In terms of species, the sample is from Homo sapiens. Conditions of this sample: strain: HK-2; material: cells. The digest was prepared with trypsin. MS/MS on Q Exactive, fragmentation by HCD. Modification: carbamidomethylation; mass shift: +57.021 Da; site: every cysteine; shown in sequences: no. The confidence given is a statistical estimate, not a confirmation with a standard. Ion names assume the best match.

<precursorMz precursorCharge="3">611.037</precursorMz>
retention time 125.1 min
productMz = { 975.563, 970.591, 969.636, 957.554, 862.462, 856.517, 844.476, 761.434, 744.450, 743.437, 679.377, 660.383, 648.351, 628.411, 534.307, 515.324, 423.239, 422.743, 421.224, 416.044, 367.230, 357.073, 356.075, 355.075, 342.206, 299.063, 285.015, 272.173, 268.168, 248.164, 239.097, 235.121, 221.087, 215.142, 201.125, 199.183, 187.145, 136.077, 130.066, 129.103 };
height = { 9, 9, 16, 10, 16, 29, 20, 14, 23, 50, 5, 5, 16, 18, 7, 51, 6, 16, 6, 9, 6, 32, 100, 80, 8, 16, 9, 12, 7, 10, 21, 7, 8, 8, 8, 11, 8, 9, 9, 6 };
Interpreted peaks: 248.16 -> y_2; 515.32 -> y_5; 628.41 -> y_6; 743.44 -> y_7; 856.52 -> y_8; 421.22 -> b_4; 534.31 -> b_5; 648.35 -> b_6; 761.43 -> b_7; 975.56 -> b_9; 129.10 -> y_1-H2O; 201.13 -> y_4-NH3²⁺; 844.48 -> b_8-H2O; 422.74 -> b_8-H2O²⁺; 423.24 -> b_8-NH3²⁺; 957.55 -> b_9-H2O; 268.17 -> internal LPG; 342.21 -> internal LID
Peptide call: SPHVLNLTLIDLPGITK - 0.99
Modifications: none | Chemical formula: C84H143N21O24 | Monoisotopic mass: 1830.0615 Da | Termini: one end was not made by the enzyme